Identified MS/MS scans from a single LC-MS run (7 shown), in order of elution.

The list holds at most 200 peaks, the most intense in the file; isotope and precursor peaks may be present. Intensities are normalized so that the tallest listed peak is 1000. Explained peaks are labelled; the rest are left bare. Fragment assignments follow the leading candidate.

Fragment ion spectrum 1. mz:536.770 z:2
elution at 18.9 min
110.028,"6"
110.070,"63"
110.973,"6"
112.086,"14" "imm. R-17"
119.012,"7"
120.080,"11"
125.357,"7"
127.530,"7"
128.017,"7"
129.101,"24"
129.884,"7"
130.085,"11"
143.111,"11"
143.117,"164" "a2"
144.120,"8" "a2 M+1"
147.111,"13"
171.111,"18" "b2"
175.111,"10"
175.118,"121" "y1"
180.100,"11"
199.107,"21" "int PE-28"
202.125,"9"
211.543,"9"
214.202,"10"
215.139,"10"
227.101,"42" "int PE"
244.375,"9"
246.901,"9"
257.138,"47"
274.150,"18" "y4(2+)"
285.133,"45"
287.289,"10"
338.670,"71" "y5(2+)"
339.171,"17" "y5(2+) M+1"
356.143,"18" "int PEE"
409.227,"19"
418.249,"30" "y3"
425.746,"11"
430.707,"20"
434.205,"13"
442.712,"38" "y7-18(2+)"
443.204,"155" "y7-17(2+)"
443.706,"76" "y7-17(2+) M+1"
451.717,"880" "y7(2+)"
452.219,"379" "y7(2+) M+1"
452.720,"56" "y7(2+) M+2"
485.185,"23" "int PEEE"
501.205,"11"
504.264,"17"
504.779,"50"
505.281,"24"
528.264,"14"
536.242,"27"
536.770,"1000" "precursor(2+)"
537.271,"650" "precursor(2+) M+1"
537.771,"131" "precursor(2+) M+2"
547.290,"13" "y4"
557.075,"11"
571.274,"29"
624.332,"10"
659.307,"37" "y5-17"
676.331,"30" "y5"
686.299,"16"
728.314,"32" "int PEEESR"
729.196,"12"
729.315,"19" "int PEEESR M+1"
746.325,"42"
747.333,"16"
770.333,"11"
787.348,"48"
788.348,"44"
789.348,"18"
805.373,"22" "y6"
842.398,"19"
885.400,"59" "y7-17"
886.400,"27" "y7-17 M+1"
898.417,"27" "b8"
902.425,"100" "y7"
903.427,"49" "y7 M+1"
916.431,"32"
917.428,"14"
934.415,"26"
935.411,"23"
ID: GIPEEESRR (prob. 99%)
Looks chimeric with: HFTDHMQR [z=2] - b2 (285.133), b4 (501.205), y4 (571.274), y5 (686.299), y6 (787.348), y7 (934.415)

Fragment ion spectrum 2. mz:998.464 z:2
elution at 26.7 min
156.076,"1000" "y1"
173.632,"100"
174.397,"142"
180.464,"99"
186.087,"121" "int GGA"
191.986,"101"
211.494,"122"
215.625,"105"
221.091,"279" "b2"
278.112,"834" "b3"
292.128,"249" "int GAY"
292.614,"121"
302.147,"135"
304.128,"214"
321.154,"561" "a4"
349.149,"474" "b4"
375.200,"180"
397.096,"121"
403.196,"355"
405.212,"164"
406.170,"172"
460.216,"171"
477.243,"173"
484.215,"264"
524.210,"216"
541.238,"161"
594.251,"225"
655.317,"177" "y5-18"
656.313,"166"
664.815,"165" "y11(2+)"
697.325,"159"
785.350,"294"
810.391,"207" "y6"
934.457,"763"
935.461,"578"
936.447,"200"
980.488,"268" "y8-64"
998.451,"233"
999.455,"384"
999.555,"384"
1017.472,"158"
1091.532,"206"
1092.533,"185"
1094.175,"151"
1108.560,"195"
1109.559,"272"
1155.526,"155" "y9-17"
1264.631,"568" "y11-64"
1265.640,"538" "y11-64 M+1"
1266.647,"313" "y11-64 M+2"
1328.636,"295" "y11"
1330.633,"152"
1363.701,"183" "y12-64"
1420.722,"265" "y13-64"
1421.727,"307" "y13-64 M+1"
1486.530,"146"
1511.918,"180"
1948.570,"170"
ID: YGGAYGVGVQYAHEM[Oxidation]LKH (prob. 90%)

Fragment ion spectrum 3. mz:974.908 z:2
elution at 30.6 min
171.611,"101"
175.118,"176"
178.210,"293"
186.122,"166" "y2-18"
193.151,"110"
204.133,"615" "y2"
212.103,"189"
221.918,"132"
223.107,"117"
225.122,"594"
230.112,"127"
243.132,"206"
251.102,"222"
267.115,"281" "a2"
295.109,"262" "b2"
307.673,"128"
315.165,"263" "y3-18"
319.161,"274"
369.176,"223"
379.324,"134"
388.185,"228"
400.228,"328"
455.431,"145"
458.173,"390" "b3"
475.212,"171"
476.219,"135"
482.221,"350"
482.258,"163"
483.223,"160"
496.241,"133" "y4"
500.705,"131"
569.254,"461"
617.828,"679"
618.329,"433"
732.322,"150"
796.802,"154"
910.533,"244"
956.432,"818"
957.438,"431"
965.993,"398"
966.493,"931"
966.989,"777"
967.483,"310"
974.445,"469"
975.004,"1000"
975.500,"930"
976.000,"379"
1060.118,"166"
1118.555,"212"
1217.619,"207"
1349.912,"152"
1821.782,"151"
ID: M[Oxidation]FYVNMGHNDIDYEGK (prob. 90%)

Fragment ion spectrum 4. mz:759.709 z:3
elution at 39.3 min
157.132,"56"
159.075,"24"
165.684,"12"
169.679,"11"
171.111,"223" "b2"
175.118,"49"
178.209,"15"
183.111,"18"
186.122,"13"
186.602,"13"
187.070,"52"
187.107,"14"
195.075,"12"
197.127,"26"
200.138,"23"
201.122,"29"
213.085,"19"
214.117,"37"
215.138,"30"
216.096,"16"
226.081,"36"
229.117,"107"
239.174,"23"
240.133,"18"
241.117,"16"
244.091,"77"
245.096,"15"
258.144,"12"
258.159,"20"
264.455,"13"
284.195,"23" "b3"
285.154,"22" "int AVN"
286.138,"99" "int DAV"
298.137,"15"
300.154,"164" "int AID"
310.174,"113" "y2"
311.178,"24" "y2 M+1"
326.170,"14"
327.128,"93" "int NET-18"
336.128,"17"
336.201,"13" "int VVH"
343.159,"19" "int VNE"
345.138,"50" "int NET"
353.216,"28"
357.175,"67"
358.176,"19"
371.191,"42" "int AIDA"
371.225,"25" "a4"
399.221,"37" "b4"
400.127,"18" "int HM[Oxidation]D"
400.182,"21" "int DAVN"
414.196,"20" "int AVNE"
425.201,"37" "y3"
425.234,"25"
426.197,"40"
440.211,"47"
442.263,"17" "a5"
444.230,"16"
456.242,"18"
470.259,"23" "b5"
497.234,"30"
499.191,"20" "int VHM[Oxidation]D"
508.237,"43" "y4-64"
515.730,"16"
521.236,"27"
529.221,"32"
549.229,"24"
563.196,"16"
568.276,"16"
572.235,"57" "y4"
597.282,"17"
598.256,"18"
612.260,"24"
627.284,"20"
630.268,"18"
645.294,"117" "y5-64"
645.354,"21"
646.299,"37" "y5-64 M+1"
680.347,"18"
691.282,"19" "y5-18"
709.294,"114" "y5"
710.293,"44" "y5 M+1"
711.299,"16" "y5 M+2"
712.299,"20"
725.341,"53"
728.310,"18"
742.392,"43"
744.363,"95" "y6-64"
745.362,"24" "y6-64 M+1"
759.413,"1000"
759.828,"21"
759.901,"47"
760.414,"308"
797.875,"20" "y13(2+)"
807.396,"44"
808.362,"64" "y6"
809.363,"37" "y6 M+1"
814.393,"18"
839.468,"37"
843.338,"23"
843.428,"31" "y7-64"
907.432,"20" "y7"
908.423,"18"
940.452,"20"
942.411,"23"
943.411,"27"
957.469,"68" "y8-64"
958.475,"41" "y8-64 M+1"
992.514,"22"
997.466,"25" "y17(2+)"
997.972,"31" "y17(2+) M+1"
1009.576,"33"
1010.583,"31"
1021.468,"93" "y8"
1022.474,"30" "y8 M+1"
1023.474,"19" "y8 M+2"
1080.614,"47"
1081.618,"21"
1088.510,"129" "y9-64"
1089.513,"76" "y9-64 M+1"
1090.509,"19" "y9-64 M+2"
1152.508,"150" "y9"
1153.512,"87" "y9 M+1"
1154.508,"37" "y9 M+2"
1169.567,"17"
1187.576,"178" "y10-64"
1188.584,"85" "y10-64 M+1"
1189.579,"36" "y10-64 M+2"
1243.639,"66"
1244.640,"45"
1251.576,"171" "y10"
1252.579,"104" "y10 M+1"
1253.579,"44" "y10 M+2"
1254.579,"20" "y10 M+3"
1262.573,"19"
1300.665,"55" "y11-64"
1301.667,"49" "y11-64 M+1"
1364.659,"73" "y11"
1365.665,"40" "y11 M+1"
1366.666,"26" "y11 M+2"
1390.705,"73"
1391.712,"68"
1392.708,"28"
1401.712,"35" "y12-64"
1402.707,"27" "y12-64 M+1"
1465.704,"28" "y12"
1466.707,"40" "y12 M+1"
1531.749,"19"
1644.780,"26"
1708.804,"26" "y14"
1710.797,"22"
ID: VAIDAVNETIVMNVVHM[Oxidation]DYK (prob. 99%)

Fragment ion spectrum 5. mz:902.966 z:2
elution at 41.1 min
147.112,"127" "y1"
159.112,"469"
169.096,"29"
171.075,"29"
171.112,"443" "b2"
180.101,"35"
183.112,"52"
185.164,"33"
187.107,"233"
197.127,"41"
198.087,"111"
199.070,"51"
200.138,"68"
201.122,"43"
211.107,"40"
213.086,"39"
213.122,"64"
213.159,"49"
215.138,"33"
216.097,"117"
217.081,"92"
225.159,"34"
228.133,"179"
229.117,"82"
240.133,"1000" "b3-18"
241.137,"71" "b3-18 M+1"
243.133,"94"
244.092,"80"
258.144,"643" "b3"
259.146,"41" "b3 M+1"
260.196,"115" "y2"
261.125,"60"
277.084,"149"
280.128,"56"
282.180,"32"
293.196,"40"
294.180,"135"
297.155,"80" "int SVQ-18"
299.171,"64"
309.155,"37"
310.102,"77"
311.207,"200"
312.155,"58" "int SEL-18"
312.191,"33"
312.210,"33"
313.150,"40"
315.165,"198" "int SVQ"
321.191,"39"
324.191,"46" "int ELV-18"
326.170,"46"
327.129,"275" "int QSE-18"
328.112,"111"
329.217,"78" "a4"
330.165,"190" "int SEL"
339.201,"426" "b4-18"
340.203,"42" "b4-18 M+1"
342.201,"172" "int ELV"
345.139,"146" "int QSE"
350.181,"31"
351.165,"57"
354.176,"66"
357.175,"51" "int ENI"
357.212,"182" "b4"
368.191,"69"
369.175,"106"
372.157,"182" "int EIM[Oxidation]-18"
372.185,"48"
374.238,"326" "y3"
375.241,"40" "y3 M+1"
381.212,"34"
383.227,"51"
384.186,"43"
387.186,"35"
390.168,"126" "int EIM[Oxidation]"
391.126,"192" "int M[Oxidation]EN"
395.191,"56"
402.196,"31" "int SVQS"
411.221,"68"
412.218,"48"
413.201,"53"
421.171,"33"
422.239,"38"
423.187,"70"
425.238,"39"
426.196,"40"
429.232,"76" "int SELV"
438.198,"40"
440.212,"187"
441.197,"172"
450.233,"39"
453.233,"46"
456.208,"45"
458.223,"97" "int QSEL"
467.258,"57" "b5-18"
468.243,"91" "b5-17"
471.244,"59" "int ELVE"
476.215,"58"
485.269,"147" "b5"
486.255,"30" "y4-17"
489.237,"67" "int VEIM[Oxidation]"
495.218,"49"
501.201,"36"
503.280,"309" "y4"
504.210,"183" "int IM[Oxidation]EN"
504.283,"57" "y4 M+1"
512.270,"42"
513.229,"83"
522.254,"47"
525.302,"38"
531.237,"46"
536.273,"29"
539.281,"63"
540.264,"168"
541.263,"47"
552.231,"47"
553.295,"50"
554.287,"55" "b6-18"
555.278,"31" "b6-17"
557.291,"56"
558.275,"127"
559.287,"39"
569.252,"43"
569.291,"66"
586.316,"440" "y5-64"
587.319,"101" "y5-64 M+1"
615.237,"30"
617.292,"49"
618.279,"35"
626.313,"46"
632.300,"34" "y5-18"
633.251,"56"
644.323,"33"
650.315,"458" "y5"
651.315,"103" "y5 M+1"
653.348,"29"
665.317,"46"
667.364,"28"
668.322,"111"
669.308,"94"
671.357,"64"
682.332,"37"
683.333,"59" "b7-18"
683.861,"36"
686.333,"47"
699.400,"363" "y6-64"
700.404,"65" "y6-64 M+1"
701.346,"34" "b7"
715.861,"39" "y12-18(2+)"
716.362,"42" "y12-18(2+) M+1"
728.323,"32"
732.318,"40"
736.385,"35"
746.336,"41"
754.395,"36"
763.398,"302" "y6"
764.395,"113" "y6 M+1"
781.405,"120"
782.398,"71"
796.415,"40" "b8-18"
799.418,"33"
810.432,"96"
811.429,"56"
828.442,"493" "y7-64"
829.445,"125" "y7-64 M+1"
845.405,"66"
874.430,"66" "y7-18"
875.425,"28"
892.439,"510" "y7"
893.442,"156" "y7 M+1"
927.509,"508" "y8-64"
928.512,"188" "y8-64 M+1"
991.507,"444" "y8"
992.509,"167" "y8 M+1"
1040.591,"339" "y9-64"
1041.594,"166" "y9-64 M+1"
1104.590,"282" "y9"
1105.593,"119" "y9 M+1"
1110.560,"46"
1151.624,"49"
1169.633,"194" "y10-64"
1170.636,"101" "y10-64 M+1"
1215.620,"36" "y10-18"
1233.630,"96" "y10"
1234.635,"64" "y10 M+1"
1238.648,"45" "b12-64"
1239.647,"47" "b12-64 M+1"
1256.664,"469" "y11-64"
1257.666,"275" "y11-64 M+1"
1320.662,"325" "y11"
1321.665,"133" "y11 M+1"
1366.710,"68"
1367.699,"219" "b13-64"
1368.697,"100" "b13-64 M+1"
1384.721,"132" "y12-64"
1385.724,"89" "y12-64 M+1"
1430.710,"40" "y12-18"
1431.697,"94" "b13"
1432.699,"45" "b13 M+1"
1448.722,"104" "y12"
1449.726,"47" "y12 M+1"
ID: GISVQSELVEIM[Oxidation]ENIK (prob. 99%)

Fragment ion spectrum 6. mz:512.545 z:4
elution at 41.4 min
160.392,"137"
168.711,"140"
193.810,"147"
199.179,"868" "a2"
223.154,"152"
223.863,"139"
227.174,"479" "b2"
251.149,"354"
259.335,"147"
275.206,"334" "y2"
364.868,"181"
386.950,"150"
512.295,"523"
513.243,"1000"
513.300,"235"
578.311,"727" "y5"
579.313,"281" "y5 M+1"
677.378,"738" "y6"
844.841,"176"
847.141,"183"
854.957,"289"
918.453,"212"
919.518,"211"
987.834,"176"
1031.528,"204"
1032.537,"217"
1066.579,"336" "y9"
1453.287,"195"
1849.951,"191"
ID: ILLDDGKLIFEIVSTDKK (prob. 90%)

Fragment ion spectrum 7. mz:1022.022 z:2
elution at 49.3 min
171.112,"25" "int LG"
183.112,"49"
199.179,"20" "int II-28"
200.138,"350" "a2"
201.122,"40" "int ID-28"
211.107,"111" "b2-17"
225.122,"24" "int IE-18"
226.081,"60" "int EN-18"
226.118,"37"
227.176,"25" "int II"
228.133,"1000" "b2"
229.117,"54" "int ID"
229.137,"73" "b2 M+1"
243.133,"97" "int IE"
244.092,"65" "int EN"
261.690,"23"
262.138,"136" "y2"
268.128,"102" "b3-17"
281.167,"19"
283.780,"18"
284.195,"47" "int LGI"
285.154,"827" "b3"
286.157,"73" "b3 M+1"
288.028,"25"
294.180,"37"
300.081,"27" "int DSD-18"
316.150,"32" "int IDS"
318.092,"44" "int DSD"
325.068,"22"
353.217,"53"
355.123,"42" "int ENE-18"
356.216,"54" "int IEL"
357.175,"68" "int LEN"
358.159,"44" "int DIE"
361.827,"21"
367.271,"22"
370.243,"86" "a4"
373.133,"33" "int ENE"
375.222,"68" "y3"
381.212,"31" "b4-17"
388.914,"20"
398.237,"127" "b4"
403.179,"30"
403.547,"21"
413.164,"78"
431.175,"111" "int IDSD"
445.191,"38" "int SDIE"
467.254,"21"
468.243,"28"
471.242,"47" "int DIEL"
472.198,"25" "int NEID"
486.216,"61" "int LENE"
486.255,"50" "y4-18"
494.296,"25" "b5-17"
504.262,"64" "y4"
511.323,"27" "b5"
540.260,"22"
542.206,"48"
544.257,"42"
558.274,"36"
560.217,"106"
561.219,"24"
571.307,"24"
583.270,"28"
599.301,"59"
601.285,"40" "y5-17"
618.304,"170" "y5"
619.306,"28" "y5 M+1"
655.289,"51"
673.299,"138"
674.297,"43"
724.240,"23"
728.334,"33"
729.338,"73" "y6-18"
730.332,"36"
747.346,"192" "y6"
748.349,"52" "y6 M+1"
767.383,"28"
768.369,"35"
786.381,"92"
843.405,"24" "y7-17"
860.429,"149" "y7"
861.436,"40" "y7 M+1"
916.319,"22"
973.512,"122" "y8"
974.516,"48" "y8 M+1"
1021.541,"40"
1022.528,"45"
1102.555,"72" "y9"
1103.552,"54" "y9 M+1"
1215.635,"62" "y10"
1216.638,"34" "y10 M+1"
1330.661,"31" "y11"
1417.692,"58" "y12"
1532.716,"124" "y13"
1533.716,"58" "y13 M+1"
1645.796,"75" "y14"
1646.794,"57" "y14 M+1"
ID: NLGIIDSDIELLENEIDK (prob. 99%)

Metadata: Organism(s): Flavobacterium johnsoniae UW101. Sample details: strain: UW101; material: soluble fraction; extract: SDS-PAGE gel bands, trypsin digest. Digested with trypsin. Analysis was carried out on Orbitrap Fusion Lumos.